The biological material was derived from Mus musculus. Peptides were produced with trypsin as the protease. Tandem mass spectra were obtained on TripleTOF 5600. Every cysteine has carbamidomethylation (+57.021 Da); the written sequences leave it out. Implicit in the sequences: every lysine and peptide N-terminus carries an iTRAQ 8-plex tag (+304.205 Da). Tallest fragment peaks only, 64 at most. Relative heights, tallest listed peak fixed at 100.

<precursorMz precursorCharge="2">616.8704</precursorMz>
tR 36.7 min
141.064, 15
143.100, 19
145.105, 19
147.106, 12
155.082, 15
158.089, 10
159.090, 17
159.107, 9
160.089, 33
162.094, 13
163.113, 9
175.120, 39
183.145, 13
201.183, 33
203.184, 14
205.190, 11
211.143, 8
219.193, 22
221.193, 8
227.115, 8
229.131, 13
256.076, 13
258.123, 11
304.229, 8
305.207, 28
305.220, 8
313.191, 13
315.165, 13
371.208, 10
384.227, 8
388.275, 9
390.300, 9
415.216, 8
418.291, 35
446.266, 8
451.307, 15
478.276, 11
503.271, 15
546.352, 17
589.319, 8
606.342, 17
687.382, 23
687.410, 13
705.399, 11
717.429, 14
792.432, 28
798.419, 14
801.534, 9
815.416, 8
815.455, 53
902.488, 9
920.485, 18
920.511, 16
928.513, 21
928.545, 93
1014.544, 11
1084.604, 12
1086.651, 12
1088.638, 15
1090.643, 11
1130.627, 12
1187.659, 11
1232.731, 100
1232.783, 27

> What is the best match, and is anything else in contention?
IQAIAWAR
P(correct): 95%

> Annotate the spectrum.
immonium W 159.09
y1 175.12
y2-17 229.13
internal IAW 371.21
a1 390.30
y3-17 415.22
b1 418.29
y4 503.27
b2 546.35
y6 687.38
y7-17 798.42
y7 815.46
p 1232.73

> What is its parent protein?
CTP synthase 1 (Ctps1, P70698), residues 382 to 389.

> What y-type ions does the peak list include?
y1, y4, y6 and y7.

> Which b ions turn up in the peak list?
b1 and b2.